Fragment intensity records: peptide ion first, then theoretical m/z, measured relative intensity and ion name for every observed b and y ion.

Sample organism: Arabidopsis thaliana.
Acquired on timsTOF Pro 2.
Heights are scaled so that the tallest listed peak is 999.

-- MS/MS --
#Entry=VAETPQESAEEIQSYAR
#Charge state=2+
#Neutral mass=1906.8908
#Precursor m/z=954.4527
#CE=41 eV
mz | rel_int | assignment
246.16 | 999 | y2
401.20 | 589 | b4
496.25 | 108 | y4
498.26 | 383 | b5
624.31 | 475 | y5
737.39 | 373 | y6
755.36 | 286 | b7
842.39 | 556 | b8
866.44 | 491 | y7
913.43 | 162 | b9
1153.55 | 486 | y10
1171.51 | 481 | b11
1282.59 | 551 | y11
1284.60 | 405 | b12
1412.65 | 302 | b13

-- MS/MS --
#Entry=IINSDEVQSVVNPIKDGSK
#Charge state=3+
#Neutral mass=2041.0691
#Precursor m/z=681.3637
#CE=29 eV
mz | rel_int | assignment
406.19 | 574 | y4
534.29 | 537 | y5
543.28 | 341 | b5
636.35 | 999 | y12++
750.41 | 448 | y14++
807.92 | 392 | y15++
851.44 | 723 | y16++
858.47 | 247 | y8
908.46 | 509 | y17++
957.54 | 401 | y9
965.00 | 327 | y18++
1056.60 | 388 | y10
1143.64 | 453 | y11

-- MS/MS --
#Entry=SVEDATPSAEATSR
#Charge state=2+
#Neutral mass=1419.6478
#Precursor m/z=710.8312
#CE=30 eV
mz | rel_int | assignment
363.20 | 620 | y3
431.18 | 907 | b4
502.21 | 597 | b5
563.28 | 344 | y5
603.26 | 626 | b6
634.32 | 655 | y6
721.35 | 500 | y7
818.40 | 999 | y8
919.45 | 545 | y9
990.49 | 396 | y10
1105.51 | 867 | y11
1234.55 | 419 | y12